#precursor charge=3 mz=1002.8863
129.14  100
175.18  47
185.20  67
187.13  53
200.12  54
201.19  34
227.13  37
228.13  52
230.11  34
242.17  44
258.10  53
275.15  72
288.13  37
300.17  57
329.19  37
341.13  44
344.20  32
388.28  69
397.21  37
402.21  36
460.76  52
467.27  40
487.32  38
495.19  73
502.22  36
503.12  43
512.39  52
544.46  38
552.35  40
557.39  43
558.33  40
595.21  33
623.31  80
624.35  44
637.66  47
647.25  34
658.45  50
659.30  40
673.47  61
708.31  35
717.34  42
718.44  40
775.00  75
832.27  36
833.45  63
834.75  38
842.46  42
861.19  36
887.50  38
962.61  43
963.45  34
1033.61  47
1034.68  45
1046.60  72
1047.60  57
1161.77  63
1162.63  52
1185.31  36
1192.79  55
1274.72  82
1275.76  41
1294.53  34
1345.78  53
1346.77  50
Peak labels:
275.15,y2+ +KK
388.28,y3+ +I
487.32,y4+ +V
962.61,y8+
1033.61,y9+ +A
1161.77,y10+ +Q
1274.72,y11+ +I
1345.78,y12+ +A
1192.79,y24++
227.13,b2+ +IL
495.19,b4+ +MH
623.31,b5+ +Q
1046.60,b10+
717.34,b15++
775.00,b16++ +D
833.45,b7+ or y7+
1047.60,b10+ 13C
1162.63,y10+ 13C
1275.76,y11+ 13C
1346.77,y12+ 13C
Top candidate: ILMHQPLGGVTGSAADIAIQAEQFAVIKK [near certain]
Mods: none; Formula: C135H224N36O39S; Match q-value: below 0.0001; Precursor neutral mass: 3005.637 Da; Order taken from the database: M3-H4, P6-V10, T11-A15, E22-A25

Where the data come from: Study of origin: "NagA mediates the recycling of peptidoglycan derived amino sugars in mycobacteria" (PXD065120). The sample derives from Mycolicibacterium smegmatis. Conditions of this sample: material: whole cells; medium: Middlebrook 7H9; time: mid-exponential phase (OD600 0.8); genotype: wild type. Proteolysis was carried out with trypsin. These spectra were measured on Orbitrap Fusion. Fragment m/z values are accurate only to about 0.5.